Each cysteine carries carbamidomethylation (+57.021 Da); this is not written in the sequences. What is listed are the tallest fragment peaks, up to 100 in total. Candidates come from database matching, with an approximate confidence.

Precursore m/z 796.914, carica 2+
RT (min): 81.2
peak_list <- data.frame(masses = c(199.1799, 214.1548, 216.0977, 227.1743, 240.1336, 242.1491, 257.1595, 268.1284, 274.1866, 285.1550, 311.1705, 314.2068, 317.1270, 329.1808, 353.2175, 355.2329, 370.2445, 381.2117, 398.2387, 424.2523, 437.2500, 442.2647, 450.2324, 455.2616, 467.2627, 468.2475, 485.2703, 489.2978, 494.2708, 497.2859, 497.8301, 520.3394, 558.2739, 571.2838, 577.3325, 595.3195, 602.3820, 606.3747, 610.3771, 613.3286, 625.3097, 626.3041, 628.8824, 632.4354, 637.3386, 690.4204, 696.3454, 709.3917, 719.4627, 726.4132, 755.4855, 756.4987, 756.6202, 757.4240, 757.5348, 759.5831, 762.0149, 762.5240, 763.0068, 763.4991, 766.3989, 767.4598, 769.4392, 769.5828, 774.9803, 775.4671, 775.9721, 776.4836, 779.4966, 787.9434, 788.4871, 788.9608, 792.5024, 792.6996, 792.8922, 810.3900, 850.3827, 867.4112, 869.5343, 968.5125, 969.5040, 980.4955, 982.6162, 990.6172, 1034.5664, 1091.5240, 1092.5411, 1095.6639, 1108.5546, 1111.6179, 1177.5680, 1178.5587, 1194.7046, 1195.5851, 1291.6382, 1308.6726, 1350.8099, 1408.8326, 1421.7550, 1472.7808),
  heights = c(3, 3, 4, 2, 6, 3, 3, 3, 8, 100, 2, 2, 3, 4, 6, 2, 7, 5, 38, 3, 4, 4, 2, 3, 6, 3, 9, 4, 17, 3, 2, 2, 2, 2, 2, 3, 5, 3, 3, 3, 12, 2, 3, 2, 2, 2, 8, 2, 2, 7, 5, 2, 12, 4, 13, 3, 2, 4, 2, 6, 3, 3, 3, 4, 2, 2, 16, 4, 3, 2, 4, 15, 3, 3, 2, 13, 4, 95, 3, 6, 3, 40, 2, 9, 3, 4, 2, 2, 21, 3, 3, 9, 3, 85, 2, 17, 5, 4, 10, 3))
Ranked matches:
#1 (+43.01)-QLISQIGNAMGYVR | confident, 99%
PTMs: carbamylation on the N-terminus | Calculated mass: 1591.8141 Da | Cleavages seen: 12 of 13 | Protein: WASH complex subunit 4 (WASHC4, Q2M389) | Organism: Homo sapiens
Annotation: 199.1799 internal LI-CO | 214.1548 internal QI-CO | 216.0977 internal SQ | 227.1743 internal LI | 242.1491 internal QI | 257.1595 a(2) | 268.1284 b(2)-NH3 | 274.1866 y(2) | 285.1550 b(2) | 311.1705 internal ISQ-H2O | 314.2068 internal LIS | 317.1270 internal NAM | 329.1808 internal ISQ | 370.2445 a(3) | 381.2117 b(3)-NH3 | 398.2387 b(3) | 437.2500 y(3) | 442.2647 internal LISQ | 467.2627 b(4)-H2O | 468.2475 b(4)-NH3 | 485.2703 b(4) | 494.2708 y(4) | 595.3195 b(5)-H2O | 613.3286 b(5) | 625.3097 y(5) | 696.3454 y(6) | 709.3917 b(6)-NH3 | 726.4132 b(6) | 810.3900 y(7) | 850.3827 y(8)-NH3 | 867.4112 y(8) | 968.5125 b(9) | 980.4955 y(9) | 1091.5240 y(10)-NH3 | 1108.5546 y(10) | 1177.5680 y(11)-H2O | 1178.5587 y(11)-NH3 | 1195.5851 y(11) | 1291.6382 y(12)-NH3 | 1308.6726 y(12) | 1421.7550 y(13)

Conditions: In terms of species, the sample is from Homo sapiens. Sample conditions: strain: BT-474; material: cultured breast cancer cells; extract: full proteome, hydrophilic strong anion exchange fractionation; fraction: 2. Cleaved with trypsin. For these spectra the fragmentation method was HCD.